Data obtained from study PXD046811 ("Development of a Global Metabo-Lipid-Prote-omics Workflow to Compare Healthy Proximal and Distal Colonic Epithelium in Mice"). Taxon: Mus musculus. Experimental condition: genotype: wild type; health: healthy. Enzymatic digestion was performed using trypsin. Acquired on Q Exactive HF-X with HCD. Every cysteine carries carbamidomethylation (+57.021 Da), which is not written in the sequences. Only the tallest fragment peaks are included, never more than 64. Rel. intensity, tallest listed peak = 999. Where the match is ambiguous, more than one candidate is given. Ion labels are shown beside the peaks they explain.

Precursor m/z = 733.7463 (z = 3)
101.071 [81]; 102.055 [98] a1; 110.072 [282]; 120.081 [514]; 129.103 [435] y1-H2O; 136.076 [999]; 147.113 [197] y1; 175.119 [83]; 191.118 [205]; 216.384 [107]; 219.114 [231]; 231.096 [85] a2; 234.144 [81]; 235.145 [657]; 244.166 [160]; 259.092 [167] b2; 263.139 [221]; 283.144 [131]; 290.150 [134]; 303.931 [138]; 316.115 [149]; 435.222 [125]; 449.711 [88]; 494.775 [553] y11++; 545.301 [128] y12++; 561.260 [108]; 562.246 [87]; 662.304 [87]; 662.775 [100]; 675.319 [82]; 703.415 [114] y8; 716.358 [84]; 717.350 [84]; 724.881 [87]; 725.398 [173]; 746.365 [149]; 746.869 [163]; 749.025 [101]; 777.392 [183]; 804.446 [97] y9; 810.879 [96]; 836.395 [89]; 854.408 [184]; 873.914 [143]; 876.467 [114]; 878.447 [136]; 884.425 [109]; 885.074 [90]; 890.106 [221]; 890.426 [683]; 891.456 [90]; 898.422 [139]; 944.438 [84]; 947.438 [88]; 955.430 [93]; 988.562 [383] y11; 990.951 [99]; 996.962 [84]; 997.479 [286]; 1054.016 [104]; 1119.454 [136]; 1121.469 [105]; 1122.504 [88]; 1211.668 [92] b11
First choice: EELSSLKPILTPSTGAGVGSKK 90%
Modifications: none | Monoisotopic mass: 2198.2158 Da | Error: +0.6 ppm | Explained intensity: 20% | Backbone bonds with an ion: 6 of 21 | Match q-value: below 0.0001 | From protein: Collagen alpha-3(VI) chain (Col6a3, E9PWQ3) | Position in protein: 1208-1229 | Neutral mass: 2198.217 Da | Residues whose order the peaks leave open: L3-L10, P12-S13, G15-K21